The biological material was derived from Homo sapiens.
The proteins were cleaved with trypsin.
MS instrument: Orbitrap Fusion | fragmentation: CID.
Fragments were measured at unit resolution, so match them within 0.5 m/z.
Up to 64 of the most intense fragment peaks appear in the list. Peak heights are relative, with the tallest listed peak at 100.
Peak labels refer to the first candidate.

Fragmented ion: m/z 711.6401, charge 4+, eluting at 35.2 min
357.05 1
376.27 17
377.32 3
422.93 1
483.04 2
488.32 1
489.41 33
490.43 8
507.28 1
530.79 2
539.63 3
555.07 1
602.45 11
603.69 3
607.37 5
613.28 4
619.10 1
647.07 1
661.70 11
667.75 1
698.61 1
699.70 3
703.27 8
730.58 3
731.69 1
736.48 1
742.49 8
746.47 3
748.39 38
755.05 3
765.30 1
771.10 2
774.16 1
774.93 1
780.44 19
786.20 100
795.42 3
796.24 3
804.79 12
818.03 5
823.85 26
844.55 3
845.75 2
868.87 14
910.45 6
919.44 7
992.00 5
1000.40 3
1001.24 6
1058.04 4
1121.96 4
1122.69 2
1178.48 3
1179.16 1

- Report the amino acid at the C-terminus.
  It is lysine (K).

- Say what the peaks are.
  376.27 → y1+ +K(+229.16)
489.41 → y2+ +L
602.45 → y3+ +L
730.58 → y4+ +Q
844.55 → y5+ +N
755.05 → b11++
804.79 → b12++ +V
868.87 → b13++ +Q
1000.40 → b15++ +TY
795.42 → b12-H2O++
377.32 → y1+ isotope
490.43 → y2+ isotope
731.69 → y4+ isotope

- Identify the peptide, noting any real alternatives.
  (+229.16)-IASHYYITNDTVQTYNQLLK(+229.16) (secure, 99%)

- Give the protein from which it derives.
  U5 small nuclear ribonucleoprotein 200 kDa helicase (SNRNP200, O75643), residues 987 to 1006.

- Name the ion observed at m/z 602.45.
  The ion y3+ accounts for m/z 602.45: the last 3 residues (LLK), charge 1+.